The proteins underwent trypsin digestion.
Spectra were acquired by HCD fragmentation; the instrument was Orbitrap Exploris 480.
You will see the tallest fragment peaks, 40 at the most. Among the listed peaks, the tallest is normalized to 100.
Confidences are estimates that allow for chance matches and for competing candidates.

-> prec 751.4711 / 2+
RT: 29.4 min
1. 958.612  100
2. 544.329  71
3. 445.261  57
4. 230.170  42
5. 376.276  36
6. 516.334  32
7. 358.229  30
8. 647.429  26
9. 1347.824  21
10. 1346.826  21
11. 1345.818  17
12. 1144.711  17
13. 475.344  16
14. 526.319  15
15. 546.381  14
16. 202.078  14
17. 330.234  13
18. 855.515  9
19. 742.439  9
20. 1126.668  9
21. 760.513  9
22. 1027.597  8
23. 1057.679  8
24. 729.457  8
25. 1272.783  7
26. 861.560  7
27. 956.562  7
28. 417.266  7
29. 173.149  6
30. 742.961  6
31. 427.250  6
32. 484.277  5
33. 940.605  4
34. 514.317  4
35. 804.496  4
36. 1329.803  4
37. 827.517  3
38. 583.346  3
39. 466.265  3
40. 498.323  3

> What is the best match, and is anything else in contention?
[TMT6plex]-QSVPTITAVK[TMT6plex] (99%)

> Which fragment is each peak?
y7 (958.612), b3 (544.329), b2 (445.261), intact tag (230.170), y1 (376.276), a3 (516.334), b1 (358.229), y4 (647.429), y9 (1144.711), y2 (475.344), b3-H2O (526.319), y3 (546.381), a1 (330.234), b6 (855.515), b9 (1126.668), y5 (760.513), b8 (1027.597), y8 (1057.679), y6 (861.560), b7 (956.562), a2 (417.266), precursor-NH3 2+ (742.961), b2-H2O (427.250), int PTITA (484.277), y7-H2O (940.605), a6 (827.517), int PTITAV (583.346)

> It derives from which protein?
cytochrome-c oxidase (AOB46_06830, A0A0N0IX38, Chryseobacterium indologenes), residues 547 to 556 (shared; other genes: 3).

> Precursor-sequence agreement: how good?
The calculated m/z comes out at 751.4713, for an error of -0.3 ppm.